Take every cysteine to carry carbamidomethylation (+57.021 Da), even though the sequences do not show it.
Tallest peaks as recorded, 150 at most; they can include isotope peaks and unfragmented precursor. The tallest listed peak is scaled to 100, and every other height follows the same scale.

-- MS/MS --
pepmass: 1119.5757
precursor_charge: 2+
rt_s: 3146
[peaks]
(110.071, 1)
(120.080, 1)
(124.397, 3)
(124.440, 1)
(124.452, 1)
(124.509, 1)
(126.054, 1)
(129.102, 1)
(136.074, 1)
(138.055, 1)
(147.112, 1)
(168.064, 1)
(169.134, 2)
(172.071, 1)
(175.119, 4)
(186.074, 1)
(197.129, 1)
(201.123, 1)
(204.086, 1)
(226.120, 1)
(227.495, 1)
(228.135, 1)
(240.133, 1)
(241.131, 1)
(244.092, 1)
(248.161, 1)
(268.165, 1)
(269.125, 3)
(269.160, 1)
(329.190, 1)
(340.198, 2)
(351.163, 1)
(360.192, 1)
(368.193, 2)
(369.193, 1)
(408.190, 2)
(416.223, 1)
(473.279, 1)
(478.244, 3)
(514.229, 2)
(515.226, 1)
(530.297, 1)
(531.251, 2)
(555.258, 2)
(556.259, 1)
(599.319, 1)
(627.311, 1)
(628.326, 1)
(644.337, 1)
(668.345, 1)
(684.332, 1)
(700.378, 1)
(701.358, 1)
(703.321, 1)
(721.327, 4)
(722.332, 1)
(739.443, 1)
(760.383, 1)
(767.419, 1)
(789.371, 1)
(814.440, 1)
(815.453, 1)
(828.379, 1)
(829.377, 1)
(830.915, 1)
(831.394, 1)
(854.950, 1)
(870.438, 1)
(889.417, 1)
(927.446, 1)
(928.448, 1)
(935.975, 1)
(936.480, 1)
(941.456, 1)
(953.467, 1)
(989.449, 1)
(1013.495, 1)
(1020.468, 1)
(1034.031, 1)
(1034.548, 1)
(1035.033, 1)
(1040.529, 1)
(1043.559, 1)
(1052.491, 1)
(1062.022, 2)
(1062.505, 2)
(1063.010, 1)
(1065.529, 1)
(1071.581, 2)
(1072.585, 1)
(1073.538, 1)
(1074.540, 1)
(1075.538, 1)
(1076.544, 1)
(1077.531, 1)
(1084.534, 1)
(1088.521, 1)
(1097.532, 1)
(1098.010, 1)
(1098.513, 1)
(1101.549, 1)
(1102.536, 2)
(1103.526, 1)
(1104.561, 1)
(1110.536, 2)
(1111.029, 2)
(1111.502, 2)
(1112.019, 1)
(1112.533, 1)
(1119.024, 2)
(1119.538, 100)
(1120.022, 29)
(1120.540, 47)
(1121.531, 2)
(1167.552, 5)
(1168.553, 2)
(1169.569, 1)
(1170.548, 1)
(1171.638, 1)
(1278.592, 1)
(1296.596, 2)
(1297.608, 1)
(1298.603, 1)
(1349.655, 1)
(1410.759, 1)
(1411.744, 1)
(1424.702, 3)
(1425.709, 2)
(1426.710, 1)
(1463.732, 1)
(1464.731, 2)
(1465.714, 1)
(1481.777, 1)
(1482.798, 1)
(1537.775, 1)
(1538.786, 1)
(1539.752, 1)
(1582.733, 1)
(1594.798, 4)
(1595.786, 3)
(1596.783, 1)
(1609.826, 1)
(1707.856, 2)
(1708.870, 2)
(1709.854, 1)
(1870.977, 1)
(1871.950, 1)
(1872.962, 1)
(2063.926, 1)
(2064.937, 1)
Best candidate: GNPVYLGLKEPELCLFCTK
Posterior probability: 99%
Mods: only the fixed ones | Cleavages seen: 16 of 18 | Protein match: Interleukin-1 (IL36A, A0AAA9TVE5) | Protein's organism: Bos taurus | Residues the ladder does not order: G1-N2, P11-E12
Peaks accounted for: 120.08: immonium F; 129.10: y1-18; 136.07: immonium Y; 147.11: y1; 169.13: internal PV-28; 172.07: b2; 197.13: internal PV; 241.13: a3; 248.16: y2; 269.13: b3; 340.20: a4; 351.16: b4-17; 360.19: internal PVY; 368.19: b4; 369.19: b4 13C; 408.19: y3; 514.23: b5-17; 530.30: internal PVYLG; 531.25: b5; 555.26: y4; 556.26: y4 13C; 627.31: b6-17; 644.34: b6; 668.35: y5; 684.33: b7-17; 701.36: b7; 760.38: y12-18(2+); 814.44: b8; 828.38: y6; 829.38: y6 13C; 927.45: y15-17(2+); 935.98: y15(2+); 936.48: y15(2+) 13C; 941.46: y7; 1034.03: y17(2+); 1052.49: y8-18; 1071.58: b10; 1072.59: b10 13C; 1167.55: y9; 1168.55: y9 13C; 1278.59: y10-18; 1296.60: y10; 1297.61: y10 13C; 1298.60: y10 13C2; 1410.76: b13; 1424.70: y11; 1425.71: y11 13C; 1426.71: y11 13C2; 1537.78: y12; 1538.79: y12 13C; 1594.80: y13; 1707.86: y14; 1708.87: y14 13C

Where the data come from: The specimen is from Bos taurus. The sample: strain: Holstein; material: rumen epithelium. enzyme=trypsin. How were the spectra acquired? On Q Exactive HF, using HCD.